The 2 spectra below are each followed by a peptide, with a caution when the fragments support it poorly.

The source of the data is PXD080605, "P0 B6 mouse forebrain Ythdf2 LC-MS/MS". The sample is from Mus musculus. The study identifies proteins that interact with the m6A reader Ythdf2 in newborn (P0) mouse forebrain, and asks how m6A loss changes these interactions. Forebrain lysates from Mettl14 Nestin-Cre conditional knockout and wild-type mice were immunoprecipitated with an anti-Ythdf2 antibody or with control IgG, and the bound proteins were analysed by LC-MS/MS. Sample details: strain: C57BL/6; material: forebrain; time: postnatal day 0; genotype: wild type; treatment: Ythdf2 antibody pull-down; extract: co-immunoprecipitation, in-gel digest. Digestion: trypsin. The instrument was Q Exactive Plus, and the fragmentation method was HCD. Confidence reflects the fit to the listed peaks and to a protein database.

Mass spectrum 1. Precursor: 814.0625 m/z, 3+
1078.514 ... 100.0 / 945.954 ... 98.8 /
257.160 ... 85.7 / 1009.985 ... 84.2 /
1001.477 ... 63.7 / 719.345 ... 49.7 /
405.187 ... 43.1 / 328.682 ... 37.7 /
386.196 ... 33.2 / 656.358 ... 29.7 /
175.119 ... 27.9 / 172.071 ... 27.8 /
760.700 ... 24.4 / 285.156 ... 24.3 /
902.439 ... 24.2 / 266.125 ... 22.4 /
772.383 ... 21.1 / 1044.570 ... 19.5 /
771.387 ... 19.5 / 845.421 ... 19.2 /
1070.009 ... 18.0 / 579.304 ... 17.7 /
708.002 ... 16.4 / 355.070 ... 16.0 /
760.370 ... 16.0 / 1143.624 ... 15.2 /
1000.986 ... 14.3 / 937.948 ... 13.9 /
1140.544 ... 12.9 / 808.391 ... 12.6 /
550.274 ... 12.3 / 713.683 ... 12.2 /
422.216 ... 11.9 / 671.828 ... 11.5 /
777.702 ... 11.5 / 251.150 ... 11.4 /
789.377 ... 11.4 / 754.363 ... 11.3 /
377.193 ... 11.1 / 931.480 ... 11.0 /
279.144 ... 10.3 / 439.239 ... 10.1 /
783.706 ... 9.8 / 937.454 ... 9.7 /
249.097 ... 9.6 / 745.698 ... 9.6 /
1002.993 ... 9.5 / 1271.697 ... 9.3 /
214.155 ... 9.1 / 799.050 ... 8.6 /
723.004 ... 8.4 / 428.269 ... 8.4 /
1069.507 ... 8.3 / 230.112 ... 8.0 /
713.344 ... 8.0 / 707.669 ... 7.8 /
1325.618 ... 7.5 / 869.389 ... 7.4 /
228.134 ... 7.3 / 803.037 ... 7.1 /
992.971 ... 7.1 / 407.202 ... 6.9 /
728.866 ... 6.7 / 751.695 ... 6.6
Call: [Carbamidomethyl]-NLHQSNFSLSGAQIDDNNPRR
Match confidence: 85%
PTMs: carbamidomethylation on the N-terminus | Precursor mass error: +0.7 ppm | Explained intensity: 71% | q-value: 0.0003 | From protein: Dihydropyrimidinase-related protein 1 (Crmp1, P97427) | Taxon: Mus musculus | Observed mass: 2439.166 Da
Identified fragments:
m/z 175.12: y1+
m/z 428.27: y3+
m/z 656.36: y5+
m/z 328.68: y5++
m/z 771.39: y6+
m/z 386.20: y6++
m/z 671.83: y12++
m/z 845.42: y15++
m/z 902.44: y16++
m/z 945.95: y17++
m/z 1009.99: y18++
m/z 1078.51: y19++
m/z 719.35: y19+++
m/z 172.07: b1+
m/z 285.16: b2+
m/z 422.22: b3+
m/z 550.27: b4+
m/z 754.36: y6-NH3+
m/z 377.19: y6-H2O++
m/z 869.39: y7-NH3+
m/z 1325.62: y12-NH3+
m/z 1000.99: y18-H2O++
m/z 1001.48: y18-NH3++
m/z 1069.51: y19-H2O++
m/z 1070.01: y19-NH3++
m/z 405.19: b3-NH3+
m/z 257.16: a2+
m/z 808.39: prec-NH3+++
m/z 251.15: internal LH
m/z 266.13: internal HQ

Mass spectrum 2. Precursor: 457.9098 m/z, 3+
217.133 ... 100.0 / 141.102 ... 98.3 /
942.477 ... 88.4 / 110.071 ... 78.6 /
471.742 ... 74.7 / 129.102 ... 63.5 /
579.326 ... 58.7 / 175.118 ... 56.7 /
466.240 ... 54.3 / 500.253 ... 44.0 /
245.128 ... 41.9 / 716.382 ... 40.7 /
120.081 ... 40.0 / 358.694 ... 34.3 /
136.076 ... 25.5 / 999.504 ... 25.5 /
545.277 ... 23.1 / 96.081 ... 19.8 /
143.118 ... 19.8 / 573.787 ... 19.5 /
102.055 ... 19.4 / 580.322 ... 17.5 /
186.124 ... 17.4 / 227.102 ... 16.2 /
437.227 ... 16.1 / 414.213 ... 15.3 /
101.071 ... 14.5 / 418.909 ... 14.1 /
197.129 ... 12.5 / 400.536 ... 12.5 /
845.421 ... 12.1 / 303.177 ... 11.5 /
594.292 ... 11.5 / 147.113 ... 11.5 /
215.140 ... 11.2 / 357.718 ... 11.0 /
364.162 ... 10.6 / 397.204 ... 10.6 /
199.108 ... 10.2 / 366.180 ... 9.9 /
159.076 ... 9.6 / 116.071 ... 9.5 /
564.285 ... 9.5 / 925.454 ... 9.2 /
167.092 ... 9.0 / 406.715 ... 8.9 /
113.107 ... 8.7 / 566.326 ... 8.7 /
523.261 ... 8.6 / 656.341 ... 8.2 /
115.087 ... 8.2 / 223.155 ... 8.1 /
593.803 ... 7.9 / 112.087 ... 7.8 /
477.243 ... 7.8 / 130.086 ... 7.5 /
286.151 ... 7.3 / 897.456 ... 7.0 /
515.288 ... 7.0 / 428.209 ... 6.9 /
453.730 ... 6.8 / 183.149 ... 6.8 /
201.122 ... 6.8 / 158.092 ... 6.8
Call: [Carbamidomethyl]-KPFPEHLYQR
Match confidence: 75%
Next best: K[Carbamidomethyl]PFPEHLYQR (prob. 10%)
The peaks do not settle the modification site.
From protein: Dihydropyrimidinase-related protein 1 (Crmp1, P97427) | Taxon: Mus musculus | Observed mass: 1370.708 Da
Identified fragments (top candidate):
m/z 175.12: y1+
m/z 303.18: y2+
m/z 466.24: y3+
m/z 579.33: y4+
m/z 716.38: y5+
m/z 358.69: y5++
m/z 845.42: y6+
m/z 942.48: y7+
m/z 471.74: y7++
m/z 545.28: y8++
m/z 593.80: y9++
m/z 186.12: b1+
m/z 656.34: b5+
m/z 397.20: b6++
m/z 158.09: y1-NH3+
m/z 286.15: y2-NH3+
m/z 414.21: y6-H2O++
m/z 925.45: y7-NH3+
m/z 199.11: internal PE-CO
m/z 217.13: internal PF-CO
m/z 227.10: internal PE
m/z 245.13: internal PF
m/z 364.16: internal PEH
m/z 477.24: internal PEHL
m/z 101.07: immonium Q
m/z 102.06: immonium E
m/z 110.07: immonium H
m/z 112.09: immonium R-NH3
m/z 120.08: immonium F
m/z 136.08: immonium Y